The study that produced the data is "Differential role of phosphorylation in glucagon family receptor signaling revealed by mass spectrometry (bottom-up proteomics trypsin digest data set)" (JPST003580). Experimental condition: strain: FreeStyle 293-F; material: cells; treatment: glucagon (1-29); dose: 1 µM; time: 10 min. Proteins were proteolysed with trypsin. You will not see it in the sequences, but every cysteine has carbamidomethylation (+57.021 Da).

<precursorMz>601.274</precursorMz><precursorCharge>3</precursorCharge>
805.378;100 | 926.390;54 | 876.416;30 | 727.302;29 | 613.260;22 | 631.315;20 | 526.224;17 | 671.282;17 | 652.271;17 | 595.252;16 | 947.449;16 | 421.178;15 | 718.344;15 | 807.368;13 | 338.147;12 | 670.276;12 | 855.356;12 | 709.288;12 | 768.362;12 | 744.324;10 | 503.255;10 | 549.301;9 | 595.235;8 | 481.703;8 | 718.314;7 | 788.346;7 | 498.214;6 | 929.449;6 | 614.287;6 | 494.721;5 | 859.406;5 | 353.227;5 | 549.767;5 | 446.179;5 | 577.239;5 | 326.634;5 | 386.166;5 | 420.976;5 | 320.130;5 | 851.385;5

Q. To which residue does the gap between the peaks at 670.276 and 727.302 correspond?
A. The step is 57.026; glycine (G) has residue mass 57.021 and matches it.

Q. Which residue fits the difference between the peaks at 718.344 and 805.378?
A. The two peaks differ by 87.034; this matches serine (S), residue mass 87.032.

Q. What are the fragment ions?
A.
503.255	y(4)
631.315	y(5) +Q
718.344	y(6) +S
805.378	y(7) +S
876.416	y(8) +A
947.449	y(9) +A
338.147	b(3) +HAE
526.224	b(5) +TS
613.260	b(6) +S
670.276	b(7) +G
727.302	b(8) +G
855.356	b(9) +Q
926.390	b(10) +A
614.287	y(5)-NH3
788.346	y(7)-NH3
929.449	y(9)-H2O
320.130	b(3)-H2O
421.178	b(4)-H2O
595.252	b(6)-H2O
652.271	b(7)-H2O
326.634	b(7)-H2O 2+
709.288	b(8)-H2O
577.239	b(13)-H2O 2+
386.166	internal QEQ

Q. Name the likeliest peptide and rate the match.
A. HAETSSGGQAASSQEQAR
Assignment confidence: 0.99

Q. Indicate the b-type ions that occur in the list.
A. b3, b5, b6, b7, b8, b9 and b10.